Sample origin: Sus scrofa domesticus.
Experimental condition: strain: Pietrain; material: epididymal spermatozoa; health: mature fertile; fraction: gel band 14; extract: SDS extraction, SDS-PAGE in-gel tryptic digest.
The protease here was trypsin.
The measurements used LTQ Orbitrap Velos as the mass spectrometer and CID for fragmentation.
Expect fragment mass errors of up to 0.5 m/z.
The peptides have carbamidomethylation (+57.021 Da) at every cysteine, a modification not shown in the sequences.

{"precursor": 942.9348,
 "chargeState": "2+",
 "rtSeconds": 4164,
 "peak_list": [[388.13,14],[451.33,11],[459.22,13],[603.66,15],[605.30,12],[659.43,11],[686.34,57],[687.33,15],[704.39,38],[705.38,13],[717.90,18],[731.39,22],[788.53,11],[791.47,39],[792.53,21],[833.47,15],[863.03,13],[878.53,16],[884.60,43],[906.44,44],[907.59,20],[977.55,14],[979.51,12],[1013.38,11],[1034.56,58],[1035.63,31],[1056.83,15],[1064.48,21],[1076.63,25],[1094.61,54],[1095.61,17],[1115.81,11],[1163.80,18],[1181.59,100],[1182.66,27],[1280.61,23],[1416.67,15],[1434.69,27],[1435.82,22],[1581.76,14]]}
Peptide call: EFEAQVFKDPNEFGEV
Probability: 0.99
Mods: none; Molecular formula: C86H121N19O29; Precursor error: -1.4 ppm; Intensity explained: 84%; Bonds covered: 9 of 15; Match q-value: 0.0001; Measured neutral mass: 1883.855 Da; Order not shown by the fragments: F2-Q5, P10-E12, G14-E15
Annotated peaks: 1181.59 is y10; 1034.56 is y9; 686.34 is b6-H2O; 1094.61 is b9; 906.44 is y8; 884.60 is b15 2+; 791.47 is y7; 704.39 is b6; 1035.63 is y9 iso1; 1182.66 is y10 iso1; 1434.69 is b12; 1076.63 is b9-H2O; 1280.61 is y11; 1435.82 is b12 iso1; 731.39 is y13-H2O 2+; 792.53 is y7 iso1; 907.59 is y8 iso1; 717.90 is b12 2+; 1095.61 is b9 iso1; 878.53 is y15 2+; 833.47 is b7-H2O; 1416.67 is b12-H2O; 388.13 is b3-H2O; 1581.76 is b13; 705.38 is b6 iso1; 459.22 is b4-H2O; 605.30 is b5; 979.51 is b8; 451.33 is y4